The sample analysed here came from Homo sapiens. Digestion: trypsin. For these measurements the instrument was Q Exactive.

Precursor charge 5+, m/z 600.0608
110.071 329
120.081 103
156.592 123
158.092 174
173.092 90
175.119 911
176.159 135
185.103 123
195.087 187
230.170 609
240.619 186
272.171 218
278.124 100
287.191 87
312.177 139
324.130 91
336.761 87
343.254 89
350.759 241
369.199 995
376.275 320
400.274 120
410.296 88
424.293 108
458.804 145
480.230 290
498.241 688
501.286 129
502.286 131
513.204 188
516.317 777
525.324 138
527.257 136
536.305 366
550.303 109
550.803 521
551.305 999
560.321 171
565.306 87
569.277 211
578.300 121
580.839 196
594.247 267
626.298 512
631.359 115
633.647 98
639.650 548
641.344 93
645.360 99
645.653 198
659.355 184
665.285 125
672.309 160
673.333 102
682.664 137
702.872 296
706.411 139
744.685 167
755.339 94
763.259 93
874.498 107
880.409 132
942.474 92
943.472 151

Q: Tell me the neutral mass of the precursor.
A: The neutral mass is 2995.268 Da, from (m/z − 1.00728) × 5.

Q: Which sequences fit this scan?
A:
  [TMT6plex]-LK[TMT6plex]FS[Phospho]DEEDGRDS[Phospho]DEEGAEGHR (99%)

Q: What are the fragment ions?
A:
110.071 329 imm. H
120.081 103 imm. F
156.592 123 y2^2
158.092 174 y1-NH3
173.092 90 none
175.119 911 y1
176.159 135 none
185.103 123 y3^2
195.087 187 GH internal
230.170 609 cleaved tag
240.619 186 y4-H2O^2
272.171 218 none
278.124 100 none
287.191 87 none
312.177 139 y2
324.130 91 EGH internal
336.761 87 none
343.254 89 b1
350.759 241 b2^2
369.199 995 y3
376.275 320 none
400.274 120 none
410.296 88 none
424.293 108 b3^2
458.804 145 b4-H3PO4^2
480.230 290 y4-H2O
498.241 688 y4
501.286 129 none
502.286 131 none
513.204 188 none
516.317 777 b5-H3PO4^2
525.324 138 none
527.257 136 none
536.305 366 none
550.303 109 none
550.803 521 none
551.305 999 none
560.321 171 none
565.306 87 b5^2
569.277 211 y5
578.300 121 none
580.839 196 b6-H3PO4^2
594.247 267 none
626.298 512 y6
631.359 115 none
633.647 98 none
639.650 548 none
641.344 93 none
645.360 99 b7-H3PO4^2
645.653 198 none
659.355 184 none
665.285 125 none
672.309 160 none
673.333 102 none
682.664 137 none
702.872 296 b8-H3PO4^2
706.411 139 none
744.685 167 none
755.339 94 y7
763.259 93 none
874.498 107 none
880.409 132 none
942.474 92 none
943.472 151 none

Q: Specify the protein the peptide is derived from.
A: Protein PRRC2A (PRRC2A, P48634), residues 339 to 359.